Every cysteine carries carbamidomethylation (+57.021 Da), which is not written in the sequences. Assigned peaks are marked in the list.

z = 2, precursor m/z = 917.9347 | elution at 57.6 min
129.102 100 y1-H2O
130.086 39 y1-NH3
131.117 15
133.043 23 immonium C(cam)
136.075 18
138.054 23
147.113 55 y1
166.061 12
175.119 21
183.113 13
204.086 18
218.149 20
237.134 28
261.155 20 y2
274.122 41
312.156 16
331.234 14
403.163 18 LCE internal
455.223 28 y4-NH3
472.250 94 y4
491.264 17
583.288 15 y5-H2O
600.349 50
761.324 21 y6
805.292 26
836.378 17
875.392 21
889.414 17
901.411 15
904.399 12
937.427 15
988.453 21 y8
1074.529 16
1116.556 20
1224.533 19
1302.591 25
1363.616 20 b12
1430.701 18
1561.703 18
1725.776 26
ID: KLCMGSGLNLCEPNNK - probable
PTMs: only the fixed ones
Formula: C74H127N23O25S3
Calculated mass: 1833.8536 Da
Precursor error: +0.7 ppm
From protein: Serotransferrin (TF, P02787)
Location: 515-530
Organism: Homo sapiens
Termini: one end was not made by the enzyme
Stretches of unproven order: K1-L8, N9-L10, C11-E12, P13-N14

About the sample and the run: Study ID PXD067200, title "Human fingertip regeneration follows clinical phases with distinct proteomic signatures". The specimen is from Homo sapiens. The sample: material: wound fluid; clinical group: fingertip amputation wound; treatment: silicone finger cap. Digestion enzyme: trypsin. Mass spectrometer: Q Exactive HF.